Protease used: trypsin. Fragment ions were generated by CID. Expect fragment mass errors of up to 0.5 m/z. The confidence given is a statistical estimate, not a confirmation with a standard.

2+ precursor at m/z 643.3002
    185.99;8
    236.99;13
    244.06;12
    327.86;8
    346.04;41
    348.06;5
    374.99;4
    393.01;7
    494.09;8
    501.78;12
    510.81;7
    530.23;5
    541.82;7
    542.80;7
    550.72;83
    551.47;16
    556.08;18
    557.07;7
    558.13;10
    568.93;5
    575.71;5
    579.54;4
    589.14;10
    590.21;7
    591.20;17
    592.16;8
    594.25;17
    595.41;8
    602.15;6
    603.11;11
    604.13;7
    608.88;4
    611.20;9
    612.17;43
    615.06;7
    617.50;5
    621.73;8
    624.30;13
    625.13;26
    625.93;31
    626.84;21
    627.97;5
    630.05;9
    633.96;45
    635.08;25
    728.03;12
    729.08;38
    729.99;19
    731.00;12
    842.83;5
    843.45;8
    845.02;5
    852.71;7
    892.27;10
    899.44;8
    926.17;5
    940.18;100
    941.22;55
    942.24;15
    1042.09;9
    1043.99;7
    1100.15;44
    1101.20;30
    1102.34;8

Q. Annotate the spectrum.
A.
y8+	940.18
y9++	550.72
y8+ iso1	941.22
precursor-H2O++	633.96
y9+	1100.15
b3+	346.04
y9+ iso1	1101.20
y2+	244.06
y6+	728.03
b5+	558.13
b9+	1042.09
y4+	494.09
b3-H2O+	327.86
b2+	185.99

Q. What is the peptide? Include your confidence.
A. GKC[+57.0215]PDAYSYPK
Reliability: 95%